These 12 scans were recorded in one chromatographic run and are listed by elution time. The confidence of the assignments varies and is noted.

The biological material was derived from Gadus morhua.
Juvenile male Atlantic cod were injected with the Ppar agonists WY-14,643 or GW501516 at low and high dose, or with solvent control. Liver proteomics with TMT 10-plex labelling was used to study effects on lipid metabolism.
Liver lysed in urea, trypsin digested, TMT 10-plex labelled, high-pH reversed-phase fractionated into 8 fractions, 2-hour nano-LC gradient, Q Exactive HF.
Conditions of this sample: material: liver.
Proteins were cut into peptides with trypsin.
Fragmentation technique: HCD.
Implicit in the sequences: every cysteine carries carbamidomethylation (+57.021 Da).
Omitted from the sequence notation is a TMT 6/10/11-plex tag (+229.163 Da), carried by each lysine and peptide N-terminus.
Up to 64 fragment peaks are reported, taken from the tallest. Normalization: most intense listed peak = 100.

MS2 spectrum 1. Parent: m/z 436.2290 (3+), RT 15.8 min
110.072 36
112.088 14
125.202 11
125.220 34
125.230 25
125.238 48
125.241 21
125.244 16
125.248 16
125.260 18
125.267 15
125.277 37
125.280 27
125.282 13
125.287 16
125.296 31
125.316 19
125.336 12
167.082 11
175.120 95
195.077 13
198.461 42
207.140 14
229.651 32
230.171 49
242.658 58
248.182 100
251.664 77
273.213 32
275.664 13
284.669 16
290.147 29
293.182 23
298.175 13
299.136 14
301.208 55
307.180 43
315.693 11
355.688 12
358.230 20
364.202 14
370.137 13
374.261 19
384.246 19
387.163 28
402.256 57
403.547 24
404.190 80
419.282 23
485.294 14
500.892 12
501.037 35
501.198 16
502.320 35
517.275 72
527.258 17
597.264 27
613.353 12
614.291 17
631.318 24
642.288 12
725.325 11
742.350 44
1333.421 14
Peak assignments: none
Call: no reliable match

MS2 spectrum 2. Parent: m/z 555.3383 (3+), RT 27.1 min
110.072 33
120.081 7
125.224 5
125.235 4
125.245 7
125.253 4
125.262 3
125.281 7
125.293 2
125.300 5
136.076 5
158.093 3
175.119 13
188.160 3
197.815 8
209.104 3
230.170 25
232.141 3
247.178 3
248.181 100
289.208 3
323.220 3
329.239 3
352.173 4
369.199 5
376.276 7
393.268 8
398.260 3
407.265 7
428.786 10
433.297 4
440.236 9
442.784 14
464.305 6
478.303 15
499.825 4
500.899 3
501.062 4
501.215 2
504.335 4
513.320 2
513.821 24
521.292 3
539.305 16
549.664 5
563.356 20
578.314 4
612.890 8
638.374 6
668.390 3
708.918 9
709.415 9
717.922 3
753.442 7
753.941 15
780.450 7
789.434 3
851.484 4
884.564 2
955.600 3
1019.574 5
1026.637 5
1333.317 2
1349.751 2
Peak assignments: 175.119: y1, 440.236: y4, 539.305: y5, 709.415: y7, 955.600: b7, 158.093: y1-NH3, 549.664: p-NH3 3+, 110.072: imm. H, 230.170: tag ion
Call: LLALVDTVAVGHAR (0.40); or LLALVDTAVVGHAR (0.10)
These differ by one swap of neighbours.

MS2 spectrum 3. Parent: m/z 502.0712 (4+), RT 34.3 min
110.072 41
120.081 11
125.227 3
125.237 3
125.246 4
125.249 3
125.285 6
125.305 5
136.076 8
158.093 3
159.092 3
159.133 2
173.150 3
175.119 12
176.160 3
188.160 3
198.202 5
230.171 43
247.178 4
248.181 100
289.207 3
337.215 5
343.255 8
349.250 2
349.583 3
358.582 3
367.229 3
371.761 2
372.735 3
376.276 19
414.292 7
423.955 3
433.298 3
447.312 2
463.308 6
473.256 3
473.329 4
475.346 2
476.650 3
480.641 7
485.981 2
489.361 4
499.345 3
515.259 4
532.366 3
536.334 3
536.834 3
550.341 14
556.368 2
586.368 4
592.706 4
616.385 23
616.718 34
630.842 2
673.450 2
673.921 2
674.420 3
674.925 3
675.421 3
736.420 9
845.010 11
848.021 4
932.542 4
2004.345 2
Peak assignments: 376.276: y1, 463.308: y2, 550.341: y3, 736.420: y4, 932.542: y6, 358.582: b3 3+, 423.955: b5 3+, 485.981: b6 3+, 159.092: imm. W, 230.171: tag ion
Call: EKKPVWSSK (0.85)

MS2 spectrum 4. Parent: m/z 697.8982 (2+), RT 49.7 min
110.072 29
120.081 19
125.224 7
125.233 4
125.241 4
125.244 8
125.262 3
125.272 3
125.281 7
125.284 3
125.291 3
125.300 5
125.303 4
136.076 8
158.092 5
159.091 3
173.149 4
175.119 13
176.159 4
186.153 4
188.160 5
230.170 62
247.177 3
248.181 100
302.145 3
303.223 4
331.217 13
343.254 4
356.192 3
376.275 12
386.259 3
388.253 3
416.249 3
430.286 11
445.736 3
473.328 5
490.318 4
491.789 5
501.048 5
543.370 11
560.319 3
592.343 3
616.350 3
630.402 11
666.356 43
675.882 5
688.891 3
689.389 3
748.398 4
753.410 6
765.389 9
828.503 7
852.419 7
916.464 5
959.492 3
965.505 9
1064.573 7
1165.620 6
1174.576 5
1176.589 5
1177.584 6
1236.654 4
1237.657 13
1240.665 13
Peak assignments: 175.119: y1, 765.389: y7, 852.419: y8, 965.505: y9, 1064.573: y10, 331.217: b1, 430.286: b2, 543.370: b3, 630.402: b4, 828.503: b6, 158.092: y1-NH3, 302.145: y3-NH3, 303.223: a1, 688.891: p-H2O 2+, 689.389: p-NH3 2+, 120.081: imm. F, 230.170: tag ion
Call: TVLSPTFTSGR (0.80)

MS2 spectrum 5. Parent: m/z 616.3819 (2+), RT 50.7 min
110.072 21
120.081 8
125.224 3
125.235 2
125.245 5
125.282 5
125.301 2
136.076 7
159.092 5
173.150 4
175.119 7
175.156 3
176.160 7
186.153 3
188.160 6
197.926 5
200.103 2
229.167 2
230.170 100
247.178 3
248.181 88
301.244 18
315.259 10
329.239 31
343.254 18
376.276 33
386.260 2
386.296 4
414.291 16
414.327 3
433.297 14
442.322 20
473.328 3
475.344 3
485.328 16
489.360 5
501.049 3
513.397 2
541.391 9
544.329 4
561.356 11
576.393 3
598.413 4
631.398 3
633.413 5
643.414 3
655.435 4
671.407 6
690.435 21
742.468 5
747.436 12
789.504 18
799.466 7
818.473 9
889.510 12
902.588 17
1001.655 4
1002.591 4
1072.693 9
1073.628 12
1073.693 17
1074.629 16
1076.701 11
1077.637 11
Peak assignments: 376.276: y1, 343.254: b1, 414.291: b2, 485.328: b3, 598.413: b4, 315.259: a1, 386.296: a2, 230.170: tag ion
Call: IAALEEK (0.35); or LAAIEEK (0.35)
The sequence fits with Ile and with Leu.

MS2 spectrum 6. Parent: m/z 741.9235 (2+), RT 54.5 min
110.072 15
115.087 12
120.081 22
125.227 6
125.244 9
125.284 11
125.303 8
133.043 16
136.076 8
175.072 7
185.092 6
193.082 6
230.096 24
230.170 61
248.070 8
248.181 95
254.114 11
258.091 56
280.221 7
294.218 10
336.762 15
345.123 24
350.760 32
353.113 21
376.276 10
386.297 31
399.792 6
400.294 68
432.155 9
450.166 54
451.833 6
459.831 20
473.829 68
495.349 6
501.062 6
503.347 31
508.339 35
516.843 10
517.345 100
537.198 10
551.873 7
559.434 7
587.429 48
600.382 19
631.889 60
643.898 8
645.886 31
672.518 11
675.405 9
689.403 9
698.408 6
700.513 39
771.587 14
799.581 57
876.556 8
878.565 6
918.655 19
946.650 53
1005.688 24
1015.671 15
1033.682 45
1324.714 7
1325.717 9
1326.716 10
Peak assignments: 193.082: y2, 353.113: y3, 450.166: y4, 537.198: y5, 587.429: b1, 700.513: b2, 799.581: b3, 946.650: b4, 473.829: b4 2+, 1033.682: b5, 517.345: b5 2+, 645.886: b7 2+, 689.403: b8 2+, 175.072: y2-H2O, 432.155: y4-H2O, 1015.671: b5-H2O, 508.339: b5-H2O 2+, 559.434: a1, 672.518: a2, 771.587: a3, 918.655: a4, 1005.688: a5, 185.092: internal-SP, 230.096: internal-PC-CO, 248.070: internal-CS, 258.091: internal-PC, 345.123: internal-SPC, 120.081: imm. F, 133.043: imm. C(cam), 230.170: tag ion
Call: KLVFSPCSS (0.99)

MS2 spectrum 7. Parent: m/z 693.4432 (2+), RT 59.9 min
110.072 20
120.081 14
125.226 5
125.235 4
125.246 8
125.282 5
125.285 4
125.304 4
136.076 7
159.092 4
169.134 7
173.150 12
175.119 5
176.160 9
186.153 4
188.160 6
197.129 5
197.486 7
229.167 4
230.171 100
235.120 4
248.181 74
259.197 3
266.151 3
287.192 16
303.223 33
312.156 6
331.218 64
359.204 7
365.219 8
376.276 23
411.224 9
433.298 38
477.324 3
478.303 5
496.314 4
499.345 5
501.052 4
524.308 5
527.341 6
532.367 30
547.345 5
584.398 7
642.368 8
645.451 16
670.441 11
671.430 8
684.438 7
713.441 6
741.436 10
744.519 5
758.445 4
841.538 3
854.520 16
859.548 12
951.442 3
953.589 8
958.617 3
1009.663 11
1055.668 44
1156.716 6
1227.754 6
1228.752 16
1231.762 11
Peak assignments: 376.276: y1, 532.367: y2, 645.451: y3, 744.519: y4, 1009.663: y6, 642.368: b3, 741.436: b4, 854.520: b5, 684.438: p-H2O 2+, 110.072: imm. H, 120.081: imm. F, 230.171: tag ion
Call: FQHVIRK (0.35)

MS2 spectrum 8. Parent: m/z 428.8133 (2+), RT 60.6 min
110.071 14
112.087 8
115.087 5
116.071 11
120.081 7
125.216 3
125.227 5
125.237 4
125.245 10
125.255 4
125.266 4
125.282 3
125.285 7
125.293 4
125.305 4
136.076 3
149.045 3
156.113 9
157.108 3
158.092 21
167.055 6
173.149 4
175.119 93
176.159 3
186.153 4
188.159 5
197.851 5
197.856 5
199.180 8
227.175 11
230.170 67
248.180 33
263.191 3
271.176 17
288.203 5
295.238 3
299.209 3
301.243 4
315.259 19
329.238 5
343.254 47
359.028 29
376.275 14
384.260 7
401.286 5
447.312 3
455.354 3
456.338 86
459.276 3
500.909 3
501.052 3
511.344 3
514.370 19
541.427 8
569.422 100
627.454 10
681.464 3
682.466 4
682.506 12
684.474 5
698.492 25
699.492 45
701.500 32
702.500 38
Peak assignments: none
Call: not identified

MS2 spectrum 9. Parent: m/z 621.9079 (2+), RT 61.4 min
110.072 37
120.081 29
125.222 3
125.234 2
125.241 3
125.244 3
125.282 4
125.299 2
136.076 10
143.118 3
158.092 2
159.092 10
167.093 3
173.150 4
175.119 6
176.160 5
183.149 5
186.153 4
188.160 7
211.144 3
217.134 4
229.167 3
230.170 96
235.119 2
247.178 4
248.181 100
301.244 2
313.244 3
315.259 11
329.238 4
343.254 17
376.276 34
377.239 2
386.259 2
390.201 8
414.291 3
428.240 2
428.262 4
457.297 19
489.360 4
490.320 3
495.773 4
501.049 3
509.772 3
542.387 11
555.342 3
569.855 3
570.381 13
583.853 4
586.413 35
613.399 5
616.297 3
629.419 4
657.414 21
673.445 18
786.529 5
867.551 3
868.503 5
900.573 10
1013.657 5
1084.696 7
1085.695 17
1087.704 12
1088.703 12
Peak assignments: 376.276: y1, 489.360: y2, 586.413: y3, 673.445: y4, 786.529: y5, 900.573: y6, 343.254: b1, 457.297: b2, 570.381: b3, 657.414: b4, 867.551: b6, 315.259: a1, 542.387: a3, 629.419: a4, 613.399: p-NH3 2+, 230.170: tag ion
Call: LNLSPLK (0.90)

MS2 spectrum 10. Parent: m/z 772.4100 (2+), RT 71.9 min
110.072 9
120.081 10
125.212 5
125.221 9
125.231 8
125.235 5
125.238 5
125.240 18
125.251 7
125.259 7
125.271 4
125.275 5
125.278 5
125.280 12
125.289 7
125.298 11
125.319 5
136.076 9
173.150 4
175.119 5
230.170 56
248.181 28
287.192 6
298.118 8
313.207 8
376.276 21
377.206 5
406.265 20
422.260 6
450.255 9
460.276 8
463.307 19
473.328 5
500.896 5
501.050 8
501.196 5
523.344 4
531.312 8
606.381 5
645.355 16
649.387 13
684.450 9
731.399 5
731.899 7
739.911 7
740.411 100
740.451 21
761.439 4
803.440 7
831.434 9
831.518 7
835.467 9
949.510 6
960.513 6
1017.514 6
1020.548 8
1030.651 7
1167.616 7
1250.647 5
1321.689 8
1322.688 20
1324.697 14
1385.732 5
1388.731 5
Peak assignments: 376.276: y1, 463.307: y2, 649.387: y3, 835.467: y4, 949.510: y5, 1020.548: y6, 1167.616: y7, 377.206: b1, 460.276: b2-CH4SO, 531.312: b3-CH4SO, 645.355: b4-CH4SO, 831.434: b5-CH4SO, 1017.514: b6-CH4SO, 740.411: p-CH4SO 2+, 120.081: imm. F, 230.170: tag ion
Call: M[+15.9949]FANWWSK (0.90)

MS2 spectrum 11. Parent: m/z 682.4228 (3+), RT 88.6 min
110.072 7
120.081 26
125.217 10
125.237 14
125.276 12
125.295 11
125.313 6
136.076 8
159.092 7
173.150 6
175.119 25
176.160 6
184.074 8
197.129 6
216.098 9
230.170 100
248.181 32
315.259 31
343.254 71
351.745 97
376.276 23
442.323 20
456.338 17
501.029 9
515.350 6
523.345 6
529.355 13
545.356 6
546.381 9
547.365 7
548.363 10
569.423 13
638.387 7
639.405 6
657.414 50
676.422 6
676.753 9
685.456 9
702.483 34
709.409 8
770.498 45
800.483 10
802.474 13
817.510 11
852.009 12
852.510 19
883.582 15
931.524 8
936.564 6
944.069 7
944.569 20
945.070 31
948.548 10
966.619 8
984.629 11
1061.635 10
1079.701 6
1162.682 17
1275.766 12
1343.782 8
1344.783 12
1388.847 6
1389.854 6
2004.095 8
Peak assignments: 175.119: y1, 802.474: y14 2+, 852.009: y15 2+, 343.254: b1, 442.323: b2, 529.355: b3, 1388.847: b10, 315.259: a1, 676.422: p-H2O 3+, 676.753: p-NH3 3+, 136.076: imm. Y, 230.170: tag ion, 852.510: y15 2+ 13C, 1389.854: b10 13C
Call: IVSSLRYLARQGLALR (0.60)

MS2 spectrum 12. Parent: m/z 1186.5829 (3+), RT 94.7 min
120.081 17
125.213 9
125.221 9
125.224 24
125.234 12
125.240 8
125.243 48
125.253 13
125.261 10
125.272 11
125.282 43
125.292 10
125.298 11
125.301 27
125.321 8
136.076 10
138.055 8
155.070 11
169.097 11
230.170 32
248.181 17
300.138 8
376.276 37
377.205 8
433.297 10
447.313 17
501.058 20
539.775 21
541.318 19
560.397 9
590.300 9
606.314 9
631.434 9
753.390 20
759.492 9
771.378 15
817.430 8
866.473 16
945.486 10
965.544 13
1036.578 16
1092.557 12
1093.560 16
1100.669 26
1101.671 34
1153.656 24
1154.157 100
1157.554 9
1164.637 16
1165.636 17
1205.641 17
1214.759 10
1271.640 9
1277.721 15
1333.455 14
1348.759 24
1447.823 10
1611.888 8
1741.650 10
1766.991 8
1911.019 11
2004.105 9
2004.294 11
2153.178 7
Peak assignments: 753.390: y7, 866.473: y8, 965.544: y9, 1036.578: y10, 1164.637: y11, 1277.721: y12, 1348.759: y13, 1447.823: y14, 1092.557: y20 2+, 377.205: b1, 606.314: b3, 120.081: imm. F, 136.076: imm. Y, 230.170: tag ion, 1165.636: y11 13C
Call: M[+15.9949]TQIMFETFNAPCMYVAIQAVLSLYASGR (0.90)